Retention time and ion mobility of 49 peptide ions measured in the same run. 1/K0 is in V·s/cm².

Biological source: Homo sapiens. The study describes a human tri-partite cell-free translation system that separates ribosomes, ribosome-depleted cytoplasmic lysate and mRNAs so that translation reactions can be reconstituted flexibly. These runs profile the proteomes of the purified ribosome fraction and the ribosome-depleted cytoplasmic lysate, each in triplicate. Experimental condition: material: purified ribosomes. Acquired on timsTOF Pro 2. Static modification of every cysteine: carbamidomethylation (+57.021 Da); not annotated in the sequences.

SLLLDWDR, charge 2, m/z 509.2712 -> 1/K0 0.850, RT 79.3 min
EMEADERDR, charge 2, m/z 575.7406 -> 1/K0 0.868, RT 9.1 min
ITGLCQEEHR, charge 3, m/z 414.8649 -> 1/K0 0.714, RT 18.6 min
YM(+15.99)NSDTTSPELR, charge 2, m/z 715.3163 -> 1/K0 0.956, RT 26.1 min
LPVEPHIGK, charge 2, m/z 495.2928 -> 1/K0 0.822, RT 37.4 min
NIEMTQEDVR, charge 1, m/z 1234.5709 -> 1/K0 1.540, RT 33.4 min
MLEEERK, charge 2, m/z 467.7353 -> 1/K0 0.804, RT 9.9 min
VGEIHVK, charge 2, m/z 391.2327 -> 1/K0 0.760, RT 15.1 min
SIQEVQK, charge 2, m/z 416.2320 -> 1/K0 0.735, RT 12.2 min
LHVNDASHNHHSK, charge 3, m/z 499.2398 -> 1/K0 0.769, RT 7.5 min
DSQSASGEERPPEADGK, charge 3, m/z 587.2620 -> 1/K0 0.800, RT 13.7 min
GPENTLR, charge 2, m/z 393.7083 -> 1/K0 0.719, RT 13.7 min
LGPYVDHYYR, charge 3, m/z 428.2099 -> 1/K0 0.751, RT 40.8 min
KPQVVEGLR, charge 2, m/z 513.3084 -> 1/K0 0.865, RT 22.0 min
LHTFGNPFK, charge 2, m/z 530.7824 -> 1/K0 0.866, RT 46.4 min
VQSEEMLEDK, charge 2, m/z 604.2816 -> 1/K0 0.887, RT 28.4 min
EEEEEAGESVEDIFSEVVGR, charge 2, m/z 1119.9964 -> 1/K0 1.211, RT 104.1 min
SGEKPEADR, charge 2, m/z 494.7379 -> 1/K0 0.808, RT 8.4 min
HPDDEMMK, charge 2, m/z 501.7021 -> 1/K0 0.815, RT 12.4 min
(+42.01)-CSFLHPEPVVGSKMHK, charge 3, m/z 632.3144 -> 1/K0 0.871, RT 55.7 min
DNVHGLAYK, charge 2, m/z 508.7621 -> 1/K0 0.844, RT 21.4 min
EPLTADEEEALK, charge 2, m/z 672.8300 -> 1/K0 1.002, RT 45.9 min
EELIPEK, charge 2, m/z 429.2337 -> 1/K0 0.841, RT 34.1 min
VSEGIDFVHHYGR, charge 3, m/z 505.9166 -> 1/K0 0.808, RT 43.0 min
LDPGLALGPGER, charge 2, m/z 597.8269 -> 1/K0 0.886, RT 60.0 min
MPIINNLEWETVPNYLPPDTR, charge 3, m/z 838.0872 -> 1/K0 0.983, RT 104.0 min
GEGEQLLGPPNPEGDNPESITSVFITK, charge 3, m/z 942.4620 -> 1/K0 0.986, RT 101.2 min
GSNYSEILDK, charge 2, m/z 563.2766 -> 1/K0 0.884, RT 67.2 min
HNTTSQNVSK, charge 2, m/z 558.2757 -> 1/K0 0.844, RT 4.7 min
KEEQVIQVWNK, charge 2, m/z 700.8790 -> 1/K0 0.959, RT 43.8 min
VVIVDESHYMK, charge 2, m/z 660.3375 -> 1/K0 0.991, RT 44.4 min
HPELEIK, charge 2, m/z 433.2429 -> 1/K0 0.803, RT 24.8 min
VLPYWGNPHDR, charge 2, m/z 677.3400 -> 1/K0 0.983, RT 48.2 min
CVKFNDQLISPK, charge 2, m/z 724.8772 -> 1/K0 0.986, RT 44.1 min
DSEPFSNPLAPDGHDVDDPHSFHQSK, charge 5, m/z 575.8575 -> 1/K0 0.902, RT 57.5 min
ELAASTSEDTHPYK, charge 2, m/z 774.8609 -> 1/K0 1.043, RT 21.8 min
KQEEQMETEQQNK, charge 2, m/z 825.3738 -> 1/K0 1.021, RT 9.0 min
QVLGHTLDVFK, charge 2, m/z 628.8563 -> 1/K0 0.976, RT 61.5 min
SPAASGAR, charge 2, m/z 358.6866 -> 1/K0 0.692, RT 6.5 min
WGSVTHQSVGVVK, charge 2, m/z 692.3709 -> 1/K0 0.983, RT 35.9 min
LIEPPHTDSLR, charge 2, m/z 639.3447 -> 1/K0 0.954, RT 41.9 min
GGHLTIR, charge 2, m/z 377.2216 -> 1/K0 0.745, RT 13.1 min
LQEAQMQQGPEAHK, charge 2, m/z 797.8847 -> 1/K0 1.006, RT 18.9 min
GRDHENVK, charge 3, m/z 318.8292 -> 1/K0 0.646, RT 0.0 min
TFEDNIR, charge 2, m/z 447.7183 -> 1/K0 0.793, RT 28.5 min
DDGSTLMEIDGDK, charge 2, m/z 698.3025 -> 1/K0 0.969, RT 55.8 min
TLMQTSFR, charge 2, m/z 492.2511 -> 1/K0 0.823, RT 43.9 min
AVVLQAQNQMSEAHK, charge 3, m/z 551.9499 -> 1/K0 0.822, RT 32.0 min
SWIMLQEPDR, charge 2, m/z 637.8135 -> 1/K0 0.911, RT 72.8 min